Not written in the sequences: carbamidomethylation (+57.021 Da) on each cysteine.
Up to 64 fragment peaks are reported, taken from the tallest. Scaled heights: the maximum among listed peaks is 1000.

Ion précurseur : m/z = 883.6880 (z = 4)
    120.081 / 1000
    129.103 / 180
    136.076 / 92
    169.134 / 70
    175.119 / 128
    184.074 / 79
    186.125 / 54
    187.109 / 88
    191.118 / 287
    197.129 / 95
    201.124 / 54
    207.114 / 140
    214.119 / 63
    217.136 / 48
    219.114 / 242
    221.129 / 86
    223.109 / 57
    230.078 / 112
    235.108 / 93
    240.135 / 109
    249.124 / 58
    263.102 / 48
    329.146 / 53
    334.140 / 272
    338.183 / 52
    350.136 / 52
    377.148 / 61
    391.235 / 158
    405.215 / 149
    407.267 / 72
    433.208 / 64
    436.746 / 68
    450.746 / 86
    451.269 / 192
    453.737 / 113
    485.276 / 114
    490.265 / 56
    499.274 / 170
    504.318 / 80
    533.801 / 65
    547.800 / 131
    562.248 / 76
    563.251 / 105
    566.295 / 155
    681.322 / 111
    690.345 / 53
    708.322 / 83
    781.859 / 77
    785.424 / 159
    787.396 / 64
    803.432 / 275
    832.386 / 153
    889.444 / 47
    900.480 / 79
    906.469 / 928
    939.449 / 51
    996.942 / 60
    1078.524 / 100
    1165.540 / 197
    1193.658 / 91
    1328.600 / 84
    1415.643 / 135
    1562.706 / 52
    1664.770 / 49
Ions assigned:
imm(F)	120.081
imm(Y)	136.076
int(PV-CO)	169.134
y1+	175.119
int(NV-CO)	186.125
a2+	191.118
int(PV)	197.129
int(LS)	201.124
int(SF-CO)	207.114
int(NV)	214.119
b2+	219.114
int(TF-CO)	221.129
int(DN)	230.078
int(SF)	235.108
int(TF)	249.124
int(FD)	263.102
int(DNV)	329.146
b3+	334.140
y2+	338.183
int(SFD)	350.136
int(FDN)	377.148
int(PPPV)	391.235
y6++	405.215
int(PPVL)	407.267
b4+	433.208
b8++	450.746
y3+	451.269
y7++	453.737
b9-H2O++	490.265
b9++	499.274
int(PPPVL)	504.318
b10++	547.800
b5+	562.248
y4+	566.295
y5+	681.322
b6+	690.345
y12++	708.322
y13++	781.859
b7-H2O+	785.424
b7+	803.432
y14++	832.386
y7-NH3+	889.444
b8+	900.480
y7+	906.469
y9+	1078.524
y10+	1165.540
b11+	1193.658
y11+	1328.600
y12+	1415.643
y13+	1562.706
Candidate sequences: {"FADVEKLPPPVLSFDNVTFSYSGDPKDDLYR": 0.99}
Precursor mass error: -0.5 ppm | Backbone bonds with an ion: 23 of 30 | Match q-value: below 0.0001 | Protein match: ATP-binding cassette sub-family F member 2 (NCU08920, Q1K670) | Precursor neutral mass: 3530.723 Da

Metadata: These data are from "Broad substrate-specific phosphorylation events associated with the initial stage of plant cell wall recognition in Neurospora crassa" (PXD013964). The biological material was derived from Neurospora crassa. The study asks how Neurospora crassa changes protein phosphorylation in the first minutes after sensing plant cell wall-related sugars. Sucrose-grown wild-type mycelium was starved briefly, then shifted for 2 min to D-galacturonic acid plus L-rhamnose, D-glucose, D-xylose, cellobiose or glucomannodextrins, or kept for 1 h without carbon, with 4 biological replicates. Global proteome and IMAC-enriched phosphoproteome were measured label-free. Sample details: strain: FGSC 2489; genotype: wild type; medium: Vogel's salts, pre-grown on 2% sucrose; treatment: D-xylose; dose: 2 mM; time: 2 minute. Digested with trypsin. The instrument used was Q Exactive.